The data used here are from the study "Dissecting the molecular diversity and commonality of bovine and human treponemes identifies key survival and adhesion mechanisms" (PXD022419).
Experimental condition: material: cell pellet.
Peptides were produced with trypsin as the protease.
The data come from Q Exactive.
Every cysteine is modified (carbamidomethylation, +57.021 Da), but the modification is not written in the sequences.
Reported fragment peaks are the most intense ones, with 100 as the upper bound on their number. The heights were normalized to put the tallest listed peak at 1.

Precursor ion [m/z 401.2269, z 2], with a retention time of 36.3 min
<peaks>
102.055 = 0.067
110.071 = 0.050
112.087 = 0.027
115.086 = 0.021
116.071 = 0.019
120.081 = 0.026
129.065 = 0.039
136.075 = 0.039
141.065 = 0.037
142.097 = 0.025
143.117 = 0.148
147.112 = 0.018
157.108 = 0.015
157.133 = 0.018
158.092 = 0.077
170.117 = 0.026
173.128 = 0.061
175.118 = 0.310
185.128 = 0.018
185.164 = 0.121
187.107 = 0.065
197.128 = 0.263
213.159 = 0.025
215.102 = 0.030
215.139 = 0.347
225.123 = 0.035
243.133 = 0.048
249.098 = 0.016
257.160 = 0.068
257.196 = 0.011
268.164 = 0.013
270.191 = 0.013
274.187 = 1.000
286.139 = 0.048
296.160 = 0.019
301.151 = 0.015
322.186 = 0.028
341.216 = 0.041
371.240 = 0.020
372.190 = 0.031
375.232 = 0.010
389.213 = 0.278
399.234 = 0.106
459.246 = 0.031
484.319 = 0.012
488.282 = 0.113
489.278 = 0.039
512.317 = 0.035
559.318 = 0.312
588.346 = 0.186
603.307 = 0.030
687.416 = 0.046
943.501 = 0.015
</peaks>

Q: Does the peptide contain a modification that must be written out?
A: None to report.

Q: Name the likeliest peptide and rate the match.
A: ELAVDVR, very strong

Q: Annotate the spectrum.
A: a1 = 102.055; immonium R-NH3 = 112.087; y1-H2O = 157.108; internal LA-CO = 157.133; y1-NH3 = 158.092; y1 = 175.118; internal LA = 185.128; internal VD-CO = 187.107; internal VD = 215.102; a2 = 215.139; b2-H2O = 225.123; b2 = 243.133; y2-NH3 = 257.160; y2 = 274.187; internal AVD = 286.139; b3-H2O = 296.160; y3-NH3 = 372.190; y3 = 389.213; y4 = 488.282; y5 = 559.318

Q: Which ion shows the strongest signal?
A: The peak at m/z 274.187 is y2: the last 2 residues (VR), charge 1+.

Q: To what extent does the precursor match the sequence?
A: The theoretical value, m/z 401.2269, yields a relative error of 0.0 ppm.

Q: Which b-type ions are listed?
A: b2.

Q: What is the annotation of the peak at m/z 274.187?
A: The identity of the m/z 274.187 peak is y2: the last 2 residues (VR), charge 1+.